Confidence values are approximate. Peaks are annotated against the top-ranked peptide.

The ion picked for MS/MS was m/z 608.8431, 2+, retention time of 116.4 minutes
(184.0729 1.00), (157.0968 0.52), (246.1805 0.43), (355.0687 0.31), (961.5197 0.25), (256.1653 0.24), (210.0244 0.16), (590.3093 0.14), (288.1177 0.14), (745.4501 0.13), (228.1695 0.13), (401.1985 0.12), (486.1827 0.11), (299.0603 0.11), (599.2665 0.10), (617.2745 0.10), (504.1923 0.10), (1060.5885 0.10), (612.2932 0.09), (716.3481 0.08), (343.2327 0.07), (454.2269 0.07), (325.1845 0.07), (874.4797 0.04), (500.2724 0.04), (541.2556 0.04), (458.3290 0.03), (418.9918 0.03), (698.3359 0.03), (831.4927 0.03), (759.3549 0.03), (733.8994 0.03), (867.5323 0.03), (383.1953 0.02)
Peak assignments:
  246.1805 y2 +KV
  458.3290 y4 +LV
  745.4501 y7 +SAE
  874.4797 y8 +E
  961.5197 y9 +S
  1060.5885 y10 +V
  157.0968 b1 +[+43.0058]-L
  256.1653 b2 +V
  759.3549 b7
  325.1845 b3-H2O
  454.2269 b4-H2O
  541.2556 b5-H2O
  612.2932 b6-H2O
  228.1695 a2
  288.1177 int ESA
Suggested sequence: [+43.0058]-LVSESAELVKV [90%]
Molecular formula: C53H93N13O19
Monoisotopic mass: 1215.6711 Da
Intensity explained: 47%
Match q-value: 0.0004
Observed mass: 1215.672 Da
Order taken from the database: S5-E7, L8-V9, K10-V11

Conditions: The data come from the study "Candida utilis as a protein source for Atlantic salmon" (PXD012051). Sample origin: Salmo salar. The sample: material: blood plasma. Peptides were produced with trypsin as the protease. Run on Q Exactive.